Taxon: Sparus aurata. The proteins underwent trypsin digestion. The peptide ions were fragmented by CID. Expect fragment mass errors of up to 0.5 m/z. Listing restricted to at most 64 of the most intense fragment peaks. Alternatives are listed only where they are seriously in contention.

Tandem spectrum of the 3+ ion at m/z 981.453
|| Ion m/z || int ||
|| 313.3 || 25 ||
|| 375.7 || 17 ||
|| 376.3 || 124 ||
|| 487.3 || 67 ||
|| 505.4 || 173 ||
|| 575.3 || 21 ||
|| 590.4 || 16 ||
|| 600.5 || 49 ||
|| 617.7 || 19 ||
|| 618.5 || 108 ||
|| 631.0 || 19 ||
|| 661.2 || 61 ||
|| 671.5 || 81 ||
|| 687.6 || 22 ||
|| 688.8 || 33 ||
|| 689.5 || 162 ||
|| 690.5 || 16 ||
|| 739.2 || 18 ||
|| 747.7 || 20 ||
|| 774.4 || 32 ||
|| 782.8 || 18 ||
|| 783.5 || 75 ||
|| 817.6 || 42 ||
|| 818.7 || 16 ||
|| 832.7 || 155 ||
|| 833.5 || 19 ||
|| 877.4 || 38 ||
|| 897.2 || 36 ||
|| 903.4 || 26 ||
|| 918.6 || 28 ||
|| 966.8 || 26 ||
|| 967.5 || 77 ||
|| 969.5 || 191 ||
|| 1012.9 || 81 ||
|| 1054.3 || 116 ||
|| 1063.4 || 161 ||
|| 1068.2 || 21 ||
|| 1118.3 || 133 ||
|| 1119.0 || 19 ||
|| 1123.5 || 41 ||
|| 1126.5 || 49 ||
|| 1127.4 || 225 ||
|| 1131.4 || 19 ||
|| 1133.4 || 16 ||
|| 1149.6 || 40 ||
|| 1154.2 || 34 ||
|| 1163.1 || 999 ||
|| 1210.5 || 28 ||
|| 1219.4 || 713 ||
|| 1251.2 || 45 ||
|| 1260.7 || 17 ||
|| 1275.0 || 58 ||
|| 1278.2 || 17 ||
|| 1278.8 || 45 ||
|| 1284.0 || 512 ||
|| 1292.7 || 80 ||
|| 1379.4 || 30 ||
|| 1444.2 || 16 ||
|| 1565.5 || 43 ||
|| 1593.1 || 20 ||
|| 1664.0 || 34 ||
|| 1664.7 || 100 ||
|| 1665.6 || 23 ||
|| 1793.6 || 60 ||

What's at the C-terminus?
K (lysine).

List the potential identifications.
#1 [+229.1629]-NADMSEDMQQDAVEC[+57.0215]ATQALEK[+229.1629], near certain, 99%

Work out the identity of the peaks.
376.3 [y1 +K[+229.1629]], 505.4 [y2 +E], 618.5 [y3 +L], 689.5 [y4 +A], 817.6 [y5 +Q], 918.6 [y6 +T], 1149.6 [y8 +C[+57.0215]A], 575.3 [y8²⁺], 1278.8 [y9 +E], 661.2 [b4], 877.4 [b6 +SE], 1123.5 [b8 +DM], 1565.5 [b12], 783.5 [b12²⁺], 1664.7 [b13 +V], 832.7 [b13²⁺], 1012.9 [b16²⁺ +EC[+57.0215]A], 1063.4 [b17²⁺ +T], 1127.4 [b18²⁺ +Q], 1163.1 [b19²⁺ +A], 1219.4 [b20²⁺ +L], 1284.0 [b21²⁺ +E], 487.3 [y2-H2O], 600.5 [y3-H2O], 671.5 [y4-H2O], 1054.3 [b17-H2O²⁺], 1154.2 [b19-H2O²⁺], 1275.0 [b21-H2O²⁺], 690.5 [y4+i], 818.7 [y5+i], 1665.6 [b13+i]